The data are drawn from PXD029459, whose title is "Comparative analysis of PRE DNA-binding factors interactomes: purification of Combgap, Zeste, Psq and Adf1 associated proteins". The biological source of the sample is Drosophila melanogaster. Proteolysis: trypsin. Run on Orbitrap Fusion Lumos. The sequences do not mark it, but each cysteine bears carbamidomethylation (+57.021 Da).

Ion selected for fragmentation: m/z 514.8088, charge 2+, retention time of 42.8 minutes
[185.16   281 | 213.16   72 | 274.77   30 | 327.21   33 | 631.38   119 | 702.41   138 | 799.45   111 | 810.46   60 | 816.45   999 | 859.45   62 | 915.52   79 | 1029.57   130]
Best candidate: LVNATELIR, probability 0.99
Modified residues: none
Precursor error: +0.4 ppm
Intensity explained: 81%
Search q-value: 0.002
Protein: Methionine--tRNA ligase, cytoplasmic (MetRS, A1ZBE9)
Location: 416-424
Observed mass: 1027.603 Da
Interpreted peaks: 185.16 a2, 213.16 b2, 327.21 b3, 631.38 y5, 702.41 y6, 816.45 y7, 915.52 y8